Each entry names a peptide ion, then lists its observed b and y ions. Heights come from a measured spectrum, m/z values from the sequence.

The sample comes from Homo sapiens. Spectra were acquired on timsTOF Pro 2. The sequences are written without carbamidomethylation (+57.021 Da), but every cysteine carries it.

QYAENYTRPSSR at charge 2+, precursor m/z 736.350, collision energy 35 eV
446.236 96 y4
606.252 77 b5
703.385 80 y6
866.448 100 y7
980.491 45 y8
1026.464 79 b8
1180.571 36 y10

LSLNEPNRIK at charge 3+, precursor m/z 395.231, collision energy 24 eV
378.722 31 y6^2
416.298 27 y3
435.743 27 y7^2
492.285 28 y8^2
530.341 12 y4
535.801 48 y9^2
627.394 74 y5
756.436 100 y6
870.479 82 y7
983.563 13 y8

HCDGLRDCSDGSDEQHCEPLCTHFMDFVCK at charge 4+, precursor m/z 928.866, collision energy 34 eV
413.124 34 b3
542.241 50 y8^2
553.280 44 y4
608.727 69 b10^2
668.307 44 y5
672.780 41 y10^2
738.267 36 b13^2
777.849 53 y12^2
799.348 26 y6
854.357 29 b7
866.818 36 b15^2
935.347 27 b16^2
946.416 32 y7
1015.363 39 b17^2
1079.884 100 b18^2
1083.475 27 y8
1119.465 49 y17^2
1176.979 46 y18^2
1184.523 33 y9
1216.447 39 b10
1249.006 35 y20^2
1344.553 31 y10
1604.570 16 b14

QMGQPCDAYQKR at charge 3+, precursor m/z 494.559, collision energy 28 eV
303.214 30 y2
317.128 25 b3
431.272 74 y3
445.186 21 b4
470.719 39 y7^2
519.245 82 y8^2
594.336 57 y4
654.279 17 b11^2
665.373 100 y5
780.400 50 y6
940.431 70 y7
1037.483 18 y8

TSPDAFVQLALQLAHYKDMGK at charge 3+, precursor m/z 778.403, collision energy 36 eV
595.803 67 y10^2
652.345 61 y11^2
687.864 69 y12^2
741.360 20 y6
808.435 64 y14^2
846.399 50 b8
857.969 59 y15^2
878.419 91 y7
931.503 67 y16^2
949.456 43 y8
967.022 100 y17^2
1024.535 83 y18^2
1062.540 27 y9
1065.538 53 b19^2
1073.062 50 y19^2
1303.683 39 y11

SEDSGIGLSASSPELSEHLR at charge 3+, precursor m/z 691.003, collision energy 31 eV
332.109 55 b3
425.262 55 y3
476.162 41 b5
490.762 100 y8^2
554.305 48 y4
577.794 65 y10^2
589.246 30 b6
613.312 65 y11^2
641.337 15 y5
656.828 75 y12^2
713.370 39 y13^2
741.881 75 y14^2
826.934 46 y16^2
870.450 48 y17^2
927.963 60 y18^2
980.516 54 y8
1067.548 8 y9
1154.580 53 y10
1225.617 6 y11
1312.649 37 y12

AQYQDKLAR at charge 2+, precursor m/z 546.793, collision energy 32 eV
246.156 31 y2
359.240 10 y3
363.166 27 b3
487.335 60 y4
491.225 10 b4
602.362 40 y5
606.252 20 b5
730.421 37 y6
893.484 100 y7
1021.543 10 y8